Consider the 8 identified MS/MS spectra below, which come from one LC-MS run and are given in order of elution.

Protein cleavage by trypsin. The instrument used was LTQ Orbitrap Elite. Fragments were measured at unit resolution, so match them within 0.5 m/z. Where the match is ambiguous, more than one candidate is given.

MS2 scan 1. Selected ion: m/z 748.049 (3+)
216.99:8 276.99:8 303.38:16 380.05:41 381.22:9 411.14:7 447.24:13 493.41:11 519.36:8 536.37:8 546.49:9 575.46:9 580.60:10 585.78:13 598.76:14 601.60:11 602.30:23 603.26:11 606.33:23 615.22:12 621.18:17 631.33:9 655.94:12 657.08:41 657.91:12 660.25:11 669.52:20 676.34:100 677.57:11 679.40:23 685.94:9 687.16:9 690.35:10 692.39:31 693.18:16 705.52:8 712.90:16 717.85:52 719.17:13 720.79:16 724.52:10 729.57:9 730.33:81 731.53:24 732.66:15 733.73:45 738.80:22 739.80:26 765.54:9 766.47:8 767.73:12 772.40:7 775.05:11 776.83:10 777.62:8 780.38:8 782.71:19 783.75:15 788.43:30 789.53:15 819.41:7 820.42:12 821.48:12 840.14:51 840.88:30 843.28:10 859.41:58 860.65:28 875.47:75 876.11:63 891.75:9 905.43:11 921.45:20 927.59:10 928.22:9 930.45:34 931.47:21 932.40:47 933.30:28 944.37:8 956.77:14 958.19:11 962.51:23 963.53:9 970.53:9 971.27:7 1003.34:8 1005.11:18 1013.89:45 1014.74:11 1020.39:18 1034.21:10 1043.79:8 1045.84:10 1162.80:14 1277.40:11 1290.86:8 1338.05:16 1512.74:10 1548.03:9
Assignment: TDYLADVKKYDAAADEAVVGK 0.99
Explained intensity: 36%; Observed mass: 2241.125 Da; Order not shown by the fragments: T1-D2, V7-D11, A14-D15, E16-V18, V19-K21
Annotated peaks: y19+++ = 676.34, y17++ = 875.47, y9 = 859.41, y16++ = 840.14, y18++ = 932.40, y19++ = 1013.89, b11++ = 657.08, b3 = 380.05, y10 = 930.45, b12++ = 692.39, y8 = 788.43, y6 = 602.30, b6 = 679.40, y10 iso1 = 931.47, y15++ = 782.71, y8 iso1 = 789.53, y6 iso1 = 603.26, b3 iso1 = 381.22, b18++ = 970.53, b2 = 216.99

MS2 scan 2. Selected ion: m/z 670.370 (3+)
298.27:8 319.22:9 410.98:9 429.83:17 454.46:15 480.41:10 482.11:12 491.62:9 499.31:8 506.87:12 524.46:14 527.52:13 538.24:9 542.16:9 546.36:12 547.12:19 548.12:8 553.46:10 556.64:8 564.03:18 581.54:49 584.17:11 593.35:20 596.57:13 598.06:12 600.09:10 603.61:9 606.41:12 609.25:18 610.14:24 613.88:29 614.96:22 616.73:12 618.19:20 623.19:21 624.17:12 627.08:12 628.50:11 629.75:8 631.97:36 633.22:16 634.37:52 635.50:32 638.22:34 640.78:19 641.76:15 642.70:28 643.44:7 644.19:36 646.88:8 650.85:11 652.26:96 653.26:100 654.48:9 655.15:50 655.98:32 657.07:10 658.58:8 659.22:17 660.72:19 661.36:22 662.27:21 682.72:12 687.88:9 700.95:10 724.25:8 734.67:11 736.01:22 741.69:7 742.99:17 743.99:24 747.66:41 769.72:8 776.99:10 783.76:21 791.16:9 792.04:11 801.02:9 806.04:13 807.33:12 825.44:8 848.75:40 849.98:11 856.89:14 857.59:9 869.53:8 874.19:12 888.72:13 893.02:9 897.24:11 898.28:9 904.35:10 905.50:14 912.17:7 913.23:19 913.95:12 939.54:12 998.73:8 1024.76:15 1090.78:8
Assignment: AILLLAEHDNATLSDLTAK 0.99
Explained intensity: 17%; Observed mass: 2008.088 Da; Order not shown by the fragments: A1-I2, A6-E7, H8-N10, S14-L16, T17-K19
Annotated peaks: y6 = 634.37, b11++ = 581.54, y7 = 747.66, y8 = 848.75, b12++ = 631.97, y17++ = 913.23, y16++ = 856.89, b5 = 524.46, y3 = 319.22, b10 = 1090.78, y12++ = 643.44

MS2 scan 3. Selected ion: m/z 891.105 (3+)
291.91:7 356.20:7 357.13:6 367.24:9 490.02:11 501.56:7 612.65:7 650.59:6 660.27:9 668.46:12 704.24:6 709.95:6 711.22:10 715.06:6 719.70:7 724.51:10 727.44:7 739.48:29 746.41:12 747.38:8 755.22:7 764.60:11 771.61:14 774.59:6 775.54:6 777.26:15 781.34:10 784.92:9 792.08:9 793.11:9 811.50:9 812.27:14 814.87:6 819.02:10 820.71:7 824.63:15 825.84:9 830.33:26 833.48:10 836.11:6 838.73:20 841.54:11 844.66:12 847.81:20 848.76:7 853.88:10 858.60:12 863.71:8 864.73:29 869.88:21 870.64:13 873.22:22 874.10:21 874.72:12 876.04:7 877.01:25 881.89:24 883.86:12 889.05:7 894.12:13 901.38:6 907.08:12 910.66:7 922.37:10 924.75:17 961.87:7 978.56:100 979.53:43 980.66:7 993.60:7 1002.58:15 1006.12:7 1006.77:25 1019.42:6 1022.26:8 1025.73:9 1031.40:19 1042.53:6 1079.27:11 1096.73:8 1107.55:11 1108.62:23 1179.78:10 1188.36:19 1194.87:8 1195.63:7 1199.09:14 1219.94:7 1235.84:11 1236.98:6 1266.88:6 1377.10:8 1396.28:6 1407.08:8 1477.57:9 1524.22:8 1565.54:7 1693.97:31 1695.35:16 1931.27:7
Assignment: GAAVGAAIGGVGGALIGNASEPGYC[Carbamidomethyl]YYR 0.90
Explained intensity: 36%; Observed mass: 2670.293 Da; Order not shown by the fragments: G1-G5, A6-I8, G10-I16, G17-N18, P22-Y24, Y26-R28
Annotated peaks: y7 = 978.56, y7 iso1 = 979.53, b21 = 1693.97, b19++ = 739.48, b21++ = 847.81, b21-H2O++ = 838.73, y20++ = 1031.40, y17++ or b23++ = 924.75, y19++ = 1002.58, b11 or y5 = 824.63, y15-H2O++ = 858.60, b9 = 668.46, y8 = 1107.55, b16 = 1235.84, y7++ = 490.02, y20-H2O++ = 1022.26, y9 = 1194.87, b12-H2O = 863.71, b18 = 1407.08, y3 = 501.56, a13 = 910.66, b5 = 356.20, y19-H2O++ = 993.60, b24++ = 1006.12, b9-H2O = 650.59, b18++ = 704.24

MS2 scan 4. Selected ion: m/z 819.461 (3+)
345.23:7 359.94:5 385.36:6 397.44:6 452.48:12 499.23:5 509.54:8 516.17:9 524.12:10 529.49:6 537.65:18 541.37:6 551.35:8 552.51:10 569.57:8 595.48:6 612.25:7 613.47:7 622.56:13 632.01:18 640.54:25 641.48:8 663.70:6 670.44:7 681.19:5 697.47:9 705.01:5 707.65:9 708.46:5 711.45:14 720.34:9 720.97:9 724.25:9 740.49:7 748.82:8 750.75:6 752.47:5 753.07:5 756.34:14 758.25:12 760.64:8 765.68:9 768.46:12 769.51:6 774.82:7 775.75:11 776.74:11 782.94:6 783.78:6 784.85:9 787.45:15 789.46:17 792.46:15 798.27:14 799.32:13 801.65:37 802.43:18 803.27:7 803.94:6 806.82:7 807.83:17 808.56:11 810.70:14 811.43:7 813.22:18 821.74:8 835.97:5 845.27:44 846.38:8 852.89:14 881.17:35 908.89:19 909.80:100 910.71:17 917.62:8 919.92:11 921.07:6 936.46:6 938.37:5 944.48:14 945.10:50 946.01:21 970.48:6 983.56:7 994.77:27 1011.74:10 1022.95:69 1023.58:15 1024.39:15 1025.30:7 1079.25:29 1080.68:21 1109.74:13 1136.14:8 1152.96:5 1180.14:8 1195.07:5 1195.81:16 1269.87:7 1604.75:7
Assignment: SVIIGVAGAGQEISTRPFQLVTGR 0.90
Explained intensity: 22%; Observed mass: 2455.361 Da; Order not shown by the fragments: S1-I3, G5-V6, G10-Q11, E12-I13, S14-R16, P17-R24
Annotated peaks: y20++ = 1022.95, y15++ = 845.27, y21++ = 1079.25, b7 = 640.54, y17++ = 908.89, b13 = 1195.81, y18++ = 944.48, b9 = 768.46, b8 = 697.47, b6-H2O = 551.35, b7 iso1 = 641.48, y8 = 917.62, a9 = 740.49, b9 iso1 = 769.51, y13++ = 752.47

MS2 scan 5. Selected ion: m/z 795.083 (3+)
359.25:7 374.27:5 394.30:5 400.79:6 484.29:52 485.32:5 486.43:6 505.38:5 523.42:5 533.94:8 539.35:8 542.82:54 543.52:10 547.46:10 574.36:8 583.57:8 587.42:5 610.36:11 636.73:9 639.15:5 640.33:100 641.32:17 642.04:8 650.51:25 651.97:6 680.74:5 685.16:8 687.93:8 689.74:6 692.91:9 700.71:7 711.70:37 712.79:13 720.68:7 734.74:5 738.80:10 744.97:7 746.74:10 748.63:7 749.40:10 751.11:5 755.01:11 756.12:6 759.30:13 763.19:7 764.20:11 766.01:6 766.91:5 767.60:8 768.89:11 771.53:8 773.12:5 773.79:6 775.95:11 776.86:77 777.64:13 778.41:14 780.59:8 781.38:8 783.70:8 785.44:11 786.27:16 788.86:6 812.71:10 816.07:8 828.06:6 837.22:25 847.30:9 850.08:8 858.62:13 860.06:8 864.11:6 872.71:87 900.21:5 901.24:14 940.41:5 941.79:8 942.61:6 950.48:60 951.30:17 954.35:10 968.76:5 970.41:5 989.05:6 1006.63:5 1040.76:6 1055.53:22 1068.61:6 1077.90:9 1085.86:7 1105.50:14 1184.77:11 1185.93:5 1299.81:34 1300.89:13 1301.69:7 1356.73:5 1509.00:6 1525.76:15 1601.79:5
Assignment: FIGESAHISELDPEFAGVPIVR 0.99
Explained intensity: 49%; Observed mass: 2382.227 Da; Order not shown by the fragments: F1-L11, P13-E14, P19-I20
Annotated peaks: y6 = 640.33, b16++ = 872.71, b18++ = 950.48, y10++ = 542.82, y4 = 484.29, y7 = 711.70, b12 = 1299.81, b12++ = 650.51, b15++ = 837.22, b20++ = 1055.53, y6 iso1 = 641.32, b14 = 1525.76, b21++ = 1105.50, b17++ = 901.24, y7 iso1 = 712.79, y8 = 858.62, b12 iso1 = 1300.89, b11 = 1184.77, y15-H2O++ = 812.71, y5 = 583.57, y4 iso1 = 485.32, b11 iso1 = 1185.93, b6-H2O = 587.42

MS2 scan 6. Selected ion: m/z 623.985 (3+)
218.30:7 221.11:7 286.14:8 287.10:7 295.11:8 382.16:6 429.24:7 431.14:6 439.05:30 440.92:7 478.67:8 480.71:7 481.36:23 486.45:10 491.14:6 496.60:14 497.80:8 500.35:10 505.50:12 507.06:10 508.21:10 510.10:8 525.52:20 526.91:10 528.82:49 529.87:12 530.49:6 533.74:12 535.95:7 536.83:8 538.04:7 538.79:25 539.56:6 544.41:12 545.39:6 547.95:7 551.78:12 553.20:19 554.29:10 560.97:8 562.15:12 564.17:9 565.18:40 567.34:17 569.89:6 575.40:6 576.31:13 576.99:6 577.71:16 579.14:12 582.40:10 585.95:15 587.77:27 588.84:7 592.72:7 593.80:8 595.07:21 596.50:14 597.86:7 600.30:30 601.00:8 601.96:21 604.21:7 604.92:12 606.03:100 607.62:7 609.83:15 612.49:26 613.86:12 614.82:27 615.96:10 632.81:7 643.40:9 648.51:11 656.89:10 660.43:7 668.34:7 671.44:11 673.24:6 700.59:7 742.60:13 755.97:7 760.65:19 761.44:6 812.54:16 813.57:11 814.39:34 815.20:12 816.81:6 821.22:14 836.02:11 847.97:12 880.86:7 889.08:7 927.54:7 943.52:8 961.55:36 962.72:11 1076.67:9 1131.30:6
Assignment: ASAAEQLASNLNFSTFAK 0.90
Explained intensity: 20%; Observed mass: 1868.933 Da; Order not shown by the fragments: A1-A3, A4-Q6, S9-N10, S14-F16, A17-K18
Annotated peaks: b11++ = 528.82, y10++ = 565.18, y7 = 814.39, y11++ = 600.30, y5 = 553.20, b12++ = 585.95, y15++ = 821.22, y7 iso1 = 815.20, b7 = 671.44, y12++ = 656.89, b10 = 943.52, y2 = 218.30, y8 = 927.54

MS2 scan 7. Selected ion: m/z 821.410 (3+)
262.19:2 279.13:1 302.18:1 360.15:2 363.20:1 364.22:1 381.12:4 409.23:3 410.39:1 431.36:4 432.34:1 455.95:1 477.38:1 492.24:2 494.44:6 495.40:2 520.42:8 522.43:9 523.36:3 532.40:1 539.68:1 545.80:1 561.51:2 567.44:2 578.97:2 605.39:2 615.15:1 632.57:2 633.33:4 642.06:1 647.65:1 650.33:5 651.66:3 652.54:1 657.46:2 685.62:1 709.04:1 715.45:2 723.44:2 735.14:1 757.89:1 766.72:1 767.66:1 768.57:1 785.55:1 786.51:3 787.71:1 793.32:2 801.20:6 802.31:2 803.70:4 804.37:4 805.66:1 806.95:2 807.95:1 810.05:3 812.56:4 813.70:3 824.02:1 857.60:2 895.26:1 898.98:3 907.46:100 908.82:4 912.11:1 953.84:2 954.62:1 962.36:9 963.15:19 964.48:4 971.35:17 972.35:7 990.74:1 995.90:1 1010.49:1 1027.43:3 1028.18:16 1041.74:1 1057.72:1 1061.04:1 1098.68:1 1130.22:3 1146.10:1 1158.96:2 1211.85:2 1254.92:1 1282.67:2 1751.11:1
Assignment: GFGFIQPDNGGTDVFVHISAVER 0.99
Explained intensity: 21%; Observed mass: 2461.208 Da; Order not shown by the fragments: G1-G3, P7-D8, N9-G10, G11-R23
Annotated peaks: y18++ = 971.35, y18-H2O++ or y18-NH3++ = 962.36, b5 = 522.43, y9-H2O++ = 520.42, y15++ = 801.20, b6 = 650.33, b6-NH3 = 633.33, b4 = 409.23, b5 iso1 = 523.36, y19++ = 1027.43, b3 = 262.19, y13++ = 715.45, y6-NH3 = 657.46

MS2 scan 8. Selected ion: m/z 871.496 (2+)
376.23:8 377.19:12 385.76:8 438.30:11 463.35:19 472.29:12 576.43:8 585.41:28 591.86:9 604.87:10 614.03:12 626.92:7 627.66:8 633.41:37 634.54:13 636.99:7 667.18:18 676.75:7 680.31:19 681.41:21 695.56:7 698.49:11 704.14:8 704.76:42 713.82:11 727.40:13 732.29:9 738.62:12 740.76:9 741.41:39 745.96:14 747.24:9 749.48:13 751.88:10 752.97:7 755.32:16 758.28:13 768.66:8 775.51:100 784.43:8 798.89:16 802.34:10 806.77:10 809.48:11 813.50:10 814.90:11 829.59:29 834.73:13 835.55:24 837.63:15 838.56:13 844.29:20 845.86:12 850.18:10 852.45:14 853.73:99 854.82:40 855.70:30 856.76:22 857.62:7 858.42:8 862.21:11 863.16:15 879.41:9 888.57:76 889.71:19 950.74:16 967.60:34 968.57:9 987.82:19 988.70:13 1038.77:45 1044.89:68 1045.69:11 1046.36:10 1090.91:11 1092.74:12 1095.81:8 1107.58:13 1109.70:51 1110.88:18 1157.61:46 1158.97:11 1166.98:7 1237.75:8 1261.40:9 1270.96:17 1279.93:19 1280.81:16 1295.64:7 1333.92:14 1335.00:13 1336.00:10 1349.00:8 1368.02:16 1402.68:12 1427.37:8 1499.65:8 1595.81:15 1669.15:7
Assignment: ASNQAILGVLAAGLSTGAK 0.99
Explained intensity: 48%; Observed mass: 1740.977 Da; Order not shown by the fragments: A1-A5, T16-A18
Annotated peaks: y9 = 775.51, y10 = 888.57, y12 = 1044.89, b12 = 1109.70, y13 = 1157.61, b11 = 1038.77, y8 = 704.76, y7 = 633.41, b10 = 967.60, b6 = 585.41, b7-NH3 = 681.41, b14 = 1279.93, y11 = 987.82, y5 = 463.35, y10 iso1 = 889.71, b12 iso1 = 1110.88, y14 = 1270.96, b14 iso1 = 1280.81, b8 = 755.32, b18 = 1595.81, b9-NH3 = 837.63, y7 iso1 = 634.54, y11 iso1 = 988.70, b12-NH3 = 1092.74, b5 = 472.29, b8-NH3 = 738.62, y12 iso1 = 1045.69, b7 = 698.49, b10 iso1 = 968.57, y4 = 376.23, b15-H2O = 1349.00, y6 = 576.43, b13 = 1166.98, y14-H2O++ = 626.92